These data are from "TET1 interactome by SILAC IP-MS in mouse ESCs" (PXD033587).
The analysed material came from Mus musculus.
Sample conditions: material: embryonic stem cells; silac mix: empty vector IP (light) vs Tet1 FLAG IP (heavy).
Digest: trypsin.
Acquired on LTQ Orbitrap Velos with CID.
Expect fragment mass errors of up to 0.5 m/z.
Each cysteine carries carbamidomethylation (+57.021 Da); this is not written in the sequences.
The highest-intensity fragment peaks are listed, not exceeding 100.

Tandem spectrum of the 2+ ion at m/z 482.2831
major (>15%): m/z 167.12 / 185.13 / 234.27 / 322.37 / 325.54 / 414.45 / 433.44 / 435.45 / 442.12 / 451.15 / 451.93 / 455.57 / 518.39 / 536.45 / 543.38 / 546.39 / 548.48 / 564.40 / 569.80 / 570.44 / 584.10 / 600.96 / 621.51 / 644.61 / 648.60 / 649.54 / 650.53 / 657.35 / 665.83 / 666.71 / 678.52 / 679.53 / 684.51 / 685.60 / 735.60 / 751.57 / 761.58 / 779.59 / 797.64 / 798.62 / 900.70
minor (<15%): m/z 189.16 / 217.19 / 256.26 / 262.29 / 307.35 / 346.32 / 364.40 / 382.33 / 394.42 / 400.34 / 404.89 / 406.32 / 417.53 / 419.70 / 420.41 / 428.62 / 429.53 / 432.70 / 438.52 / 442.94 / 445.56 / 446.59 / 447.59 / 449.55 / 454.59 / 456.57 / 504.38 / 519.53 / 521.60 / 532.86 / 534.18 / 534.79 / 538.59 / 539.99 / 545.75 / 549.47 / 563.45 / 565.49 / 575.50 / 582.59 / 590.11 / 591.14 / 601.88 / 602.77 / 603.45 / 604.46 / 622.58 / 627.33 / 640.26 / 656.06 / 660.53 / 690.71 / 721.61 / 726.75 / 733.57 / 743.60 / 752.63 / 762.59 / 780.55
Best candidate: R(+10)LGGGLGGTR(+10)
Assignment confidence: 99%
Runners-up: n/a
Calculated mass: 962.5524 Da
Source protein: U1 small nuclear ribonucleoprotein 70 kDa (Snrnp70, Q62376)
Location: 191-200
Protein's organism: Mus musculus
Residues whose order the peaks leave open: G5-L6
Fragment matches:
* 684.51 = y8
* 797.64 = y9
* 185.13 = y1
* 779.59 = b9
* 564.40 = b6
* 621.51 = b7
* 570.44 = y6
* 678.52 = b8
* 761.58 = b9-H2O
* 685.60 = y8+i
* 798.62 = y9+i
* 603.45 = b7-H2O
* 660.53 = b8-H2O
* 565.49 = b6+i
* 382.33 = y4-H2O
* 762.59 = b9-H2O+i
* 622.58 = b7+i
* 262.29 = b2-H2O
* 394.42 = b4
* 400.34 = y4